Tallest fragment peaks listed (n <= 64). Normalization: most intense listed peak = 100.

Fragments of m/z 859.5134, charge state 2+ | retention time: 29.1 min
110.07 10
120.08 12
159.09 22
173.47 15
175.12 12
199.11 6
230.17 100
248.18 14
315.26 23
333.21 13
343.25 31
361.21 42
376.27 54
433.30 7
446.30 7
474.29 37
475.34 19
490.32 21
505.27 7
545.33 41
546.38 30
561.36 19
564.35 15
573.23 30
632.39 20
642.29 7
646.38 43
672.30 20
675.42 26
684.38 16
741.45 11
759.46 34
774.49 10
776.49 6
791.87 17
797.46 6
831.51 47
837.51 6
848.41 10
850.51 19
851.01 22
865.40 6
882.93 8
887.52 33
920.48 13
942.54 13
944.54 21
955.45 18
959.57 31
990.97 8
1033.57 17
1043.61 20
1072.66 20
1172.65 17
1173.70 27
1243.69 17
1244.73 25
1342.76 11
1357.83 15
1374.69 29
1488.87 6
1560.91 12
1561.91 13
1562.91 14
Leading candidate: (tmt)-MLATLQGVEAVK(tmt), 0.99
Mods: a TMT 6/10/11-plex tag on the N-terminus and a TMT 6/10/11-plex tag on K12 | Chemical formula: C71[13C]8H138N16[15N]2O21S | Error: -5.3 ppm | Intensity explained: 62% | Bond coverage: 11 of 11 | Protein match: ATP-dependent 6-phosphofructokinase (CTHT_0014530, G0S1R4) | Position in protein: 453-464 | Species: Chaetomium thermophilum
Identified fragments:
110.07 10 none
120.08 12 none
159.09 22 none
173.47 15 none
175.12 12 none
199.11 6 none
230.17 100 cleaved tag
248.18 14 none
315.26 23 none
333.21 13 a1
343.25 31 none
361.21 42 b1
376.27 54 y1
433.30 7 none
446.30 7 a2
474.29 37 b2
475.34 19 y2
490.32 21 none
505.27 7 none
545.33 41 b3
546.38 30 y3
561.36 19 none
564.35 15 none
573.23 30 none
632.39 20 none
642.29 7 none
646.38 43 b4
672.30 20 none
675.42 26 y4
684.38 16 none
741.45 11 b5-H2O
759.46 34 b5
774.49 10 y5
776.49 6 none
791.87 17 none
797.46 6 none
831.51 47 y6
837.51 6 none
848.41 10 none
850.51 19 p-H2O++
851.01 22 p-NH3++
865.40 6 none
882.93 8 none
887.52 33 b6
920.48 13 none
942.54 13 y7-NH3
944.54 21 b7
955.45 18 none
959.57 31 y7
990.97 8 none
1033.57 17 none
1043.61 20 b8
1072.66 20 y8
1172.65 17 b9
1173.70 27 y9
1243.69 17 b10
1244.73 25 y10
1342.76 11 b11
1357.83 15 y11
1374.69 29 none
1488.87 6 none
1560.91 12 none
1561.91 13 none
1562.91 14 none
Likely also present: (tmt)-IPEDIPSGDYLLR/2 at m/z 858.97, with 175.12 (y1), 564.35 (y4), 684.38 (b4), 797.46 (b5), 920.48 (y8), 1033.57 (y9), 1374.69 (y12)

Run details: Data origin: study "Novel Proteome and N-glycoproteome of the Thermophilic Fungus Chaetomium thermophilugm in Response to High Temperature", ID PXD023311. This sample is of Thermochaetoides thermophila origin. Sample details: strain: CGMCC 3.17990; material: mycelium; medium: CCM medium; time: 3 days growth; temperature: 30, 50 and 55 °C mixed in one TMT set; fraction: 16. The protease here was trypsin. Mass spectrometer Q Exactive Plus, fragmentation HCD.